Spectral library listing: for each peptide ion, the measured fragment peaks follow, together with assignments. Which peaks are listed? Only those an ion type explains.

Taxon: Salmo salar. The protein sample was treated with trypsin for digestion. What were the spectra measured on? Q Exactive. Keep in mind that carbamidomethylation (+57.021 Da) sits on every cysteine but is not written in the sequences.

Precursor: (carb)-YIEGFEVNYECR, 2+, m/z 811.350
(175.119, 47%) y1+
(179.081, 68%) a1+
(207.076, 100%) b1+
(277.118, 11%) internal FE
(300.156, 21%) internal IEG
(320.161, 43%) b2+
(334.140, 12%) internal EGF
(335.149, 50%) y2+
(449.202, 24%) b3+
(464.191, 22%) y3+
(506.224, 28%) b4+
(627.255, 31%) y4+
(724.270, 10%) y5-NH3+
(741.295, 70%) y5+
(840.366, 67%) y6+
(969.405, 50%) y7+
(1116.477, 24%) y8+
(1117.482, 27%) y8+ M+1
(1173.504, 84%) y9+
(1284.531, 9%) y10-H2O+
(1302.543, 54%) y10+
Certainty: highly likely